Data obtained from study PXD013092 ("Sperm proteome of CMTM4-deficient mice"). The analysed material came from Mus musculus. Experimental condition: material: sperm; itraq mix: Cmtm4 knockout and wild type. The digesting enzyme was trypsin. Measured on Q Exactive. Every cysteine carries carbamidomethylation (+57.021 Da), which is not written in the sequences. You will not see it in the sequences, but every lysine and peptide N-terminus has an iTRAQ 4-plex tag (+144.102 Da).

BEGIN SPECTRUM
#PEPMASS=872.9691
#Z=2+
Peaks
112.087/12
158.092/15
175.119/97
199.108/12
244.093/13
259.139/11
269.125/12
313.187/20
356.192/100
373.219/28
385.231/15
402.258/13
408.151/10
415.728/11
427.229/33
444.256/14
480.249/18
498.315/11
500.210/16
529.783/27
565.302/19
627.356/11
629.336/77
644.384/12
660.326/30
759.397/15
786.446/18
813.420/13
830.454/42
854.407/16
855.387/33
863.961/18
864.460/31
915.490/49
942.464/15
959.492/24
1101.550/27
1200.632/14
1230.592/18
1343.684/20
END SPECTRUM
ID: TRLEADEVAAQLER
Estimated confidence: 0.99
Modifications: only the fixed ones; Formula: C70[13C]3H125N22[15N]O26; Precursor mass error: -0.0 ppm; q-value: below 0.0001; Protein match: Outer dense fiber protein 2 (Odf2, A3KGV1); Species: Mus musculus
Fragment matches: 175.119 is y1, 786.446 is y7, 915.490 is y8, 1101.550 is y10, 1230.592 is y11, 1343.684 is y12, 402.258 is b2, 644.384 is b4, 830.454 is b6, 959.492 is b7, 480.249 is b7^2, 529.783 is b8^2, 565.302 is b9^2, 1200.632 is b10, 158.092 is y1-NH3, 385.231 is b2-NH3, 498.315 is b3-NH3, 627.356 is b4-NH3, 813.420 is b6-NH3, 942.464 is b7-NH3, 863.961 is precursor-H2O^2, 864.460 is precursor-NH3^2, 313.187 is internal AQL, 112.087 is imm R-NH3